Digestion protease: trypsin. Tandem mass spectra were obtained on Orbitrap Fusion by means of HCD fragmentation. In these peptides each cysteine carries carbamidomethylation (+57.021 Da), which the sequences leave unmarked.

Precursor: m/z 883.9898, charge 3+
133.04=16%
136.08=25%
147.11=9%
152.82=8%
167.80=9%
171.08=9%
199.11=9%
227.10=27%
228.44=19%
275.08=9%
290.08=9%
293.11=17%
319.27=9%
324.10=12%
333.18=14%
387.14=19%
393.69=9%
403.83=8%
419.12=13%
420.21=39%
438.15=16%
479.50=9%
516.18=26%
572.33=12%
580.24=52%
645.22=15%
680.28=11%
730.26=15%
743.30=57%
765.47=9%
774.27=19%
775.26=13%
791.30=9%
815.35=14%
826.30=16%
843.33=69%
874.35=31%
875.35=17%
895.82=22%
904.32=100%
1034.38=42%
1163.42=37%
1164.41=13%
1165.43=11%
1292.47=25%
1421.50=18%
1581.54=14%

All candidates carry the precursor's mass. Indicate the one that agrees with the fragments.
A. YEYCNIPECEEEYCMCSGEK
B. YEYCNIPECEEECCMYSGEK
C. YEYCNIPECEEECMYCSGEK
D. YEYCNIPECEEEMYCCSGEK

YEYCNIPECEEECMYCSGEK, candidate C.

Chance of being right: 99%
Peak identities: 904.32 y14²⁺, 843.33 b6, 743.30 y6, 580.24 y5, 1034.38 y8, 420.21 y4, 1163.42 y9, 874.35 y7, 227.10 int. PE, 516.18 int. PECE, 136.08 imm. Y, 1292.47 y10, 895.82 y14-NH3²⁺, 774.27 int. PECEEE, 387.14 int. PEC, 1421.50 y11, 293.11 b2, 133.04 imm. C(cam), 730.26 b5, 645.22 int. PECEE, 333.18 y3, 815.35 a6, 1581.54 y12, 419.12 int. ECE, 324.10 int. YC, 290.08 int. EC, 147.11 y1, 275.08 int. CN, 199.11 int. PE-CO